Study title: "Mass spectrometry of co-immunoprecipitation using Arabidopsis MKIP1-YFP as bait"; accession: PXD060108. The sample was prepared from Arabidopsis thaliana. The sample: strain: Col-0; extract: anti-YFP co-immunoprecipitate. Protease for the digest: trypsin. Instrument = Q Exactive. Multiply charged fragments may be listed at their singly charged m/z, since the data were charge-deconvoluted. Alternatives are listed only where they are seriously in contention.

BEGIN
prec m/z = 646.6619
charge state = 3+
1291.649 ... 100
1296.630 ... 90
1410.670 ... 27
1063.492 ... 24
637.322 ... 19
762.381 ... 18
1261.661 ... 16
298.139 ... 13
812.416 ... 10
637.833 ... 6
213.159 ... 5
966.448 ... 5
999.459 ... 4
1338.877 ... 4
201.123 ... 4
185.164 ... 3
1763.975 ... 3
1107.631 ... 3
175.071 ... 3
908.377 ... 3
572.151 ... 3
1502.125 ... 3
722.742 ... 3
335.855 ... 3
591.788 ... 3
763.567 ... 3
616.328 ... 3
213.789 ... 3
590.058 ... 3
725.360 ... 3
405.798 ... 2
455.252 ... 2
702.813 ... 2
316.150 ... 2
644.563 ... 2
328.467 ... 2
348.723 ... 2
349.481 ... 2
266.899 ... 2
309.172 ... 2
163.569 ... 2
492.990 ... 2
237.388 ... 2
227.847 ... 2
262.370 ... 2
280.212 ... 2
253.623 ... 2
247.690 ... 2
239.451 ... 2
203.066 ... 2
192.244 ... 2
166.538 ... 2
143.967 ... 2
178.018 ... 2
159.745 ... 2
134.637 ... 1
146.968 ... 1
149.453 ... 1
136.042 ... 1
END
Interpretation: DSLVLNPSLTKEDSYEK
Probability correct: 0.90
Molecular formula: C84H136N20O32
Theoretical neutral mass: 1936.9630 Da
Bonds covered: 6 of 16
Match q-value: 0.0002
Measured neutral mass: 1936.964 Da
Matched peaks: 175.071 a2, 203.066 b2, 298.139 b3-H2O, 316.150 b3, 762.381 y13^2, 999.459 y8, 1296.630 y11, 1410.670 y12